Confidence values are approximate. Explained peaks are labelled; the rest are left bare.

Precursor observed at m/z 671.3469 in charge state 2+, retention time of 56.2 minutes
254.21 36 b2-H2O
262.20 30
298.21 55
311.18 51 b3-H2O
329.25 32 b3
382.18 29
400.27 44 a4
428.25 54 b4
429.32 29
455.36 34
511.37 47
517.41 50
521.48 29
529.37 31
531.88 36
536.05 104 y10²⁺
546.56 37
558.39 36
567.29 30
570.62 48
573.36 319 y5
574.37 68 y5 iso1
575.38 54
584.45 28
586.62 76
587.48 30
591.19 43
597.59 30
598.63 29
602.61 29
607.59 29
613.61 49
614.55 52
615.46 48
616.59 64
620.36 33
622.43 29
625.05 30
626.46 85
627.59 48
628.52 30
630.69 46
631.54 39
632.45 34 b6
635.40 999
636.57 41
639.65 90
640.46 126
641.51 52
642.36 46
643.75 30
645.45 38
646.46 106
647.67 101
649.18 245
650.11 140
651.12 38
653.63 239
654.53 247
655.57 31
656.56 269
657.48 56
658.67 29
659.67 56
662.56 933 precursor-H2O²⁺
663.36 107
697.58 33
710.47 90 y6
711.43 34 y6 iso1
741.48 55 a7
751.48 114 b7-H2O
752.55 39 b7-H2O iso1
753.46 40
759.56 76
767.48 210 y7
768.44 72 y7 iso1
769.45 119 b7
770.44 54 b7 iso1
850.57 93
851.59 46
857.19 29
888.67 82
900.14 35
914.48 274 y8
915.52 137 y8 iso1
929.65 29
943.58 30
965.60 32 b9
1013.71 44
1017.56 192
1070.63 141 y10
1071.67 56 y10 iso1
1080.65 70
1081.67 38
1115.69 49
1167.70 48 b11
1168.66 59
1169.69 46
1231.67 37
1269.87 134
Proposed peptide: [Carbamidomethyl]-LTGVFGHPVSDR
ID confidence: 0.55
Other contenders: something else 0.45
Precursor neutral mass: 1340.679 Da

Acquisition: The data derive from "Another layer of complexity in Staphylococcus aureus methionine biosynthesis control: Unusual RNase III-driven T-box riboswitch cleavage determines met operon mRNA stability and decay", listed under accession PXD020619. Organism: Staphylococcus aureus subsp. aureus str. Newman. Experimental condition: strain: Newman; material: cells; medium: chemically defined medium without methionine; treatment: methionine addition after methionine deprivation; dose: 10 mM methionine; time: 60 min after methionine addition; method: Orbitrap Elite, label-free. Protease: trypsin. Spectra were acquired by CID fragmentation. Fragment masses are of low resolution, good to about 0.5 m/z.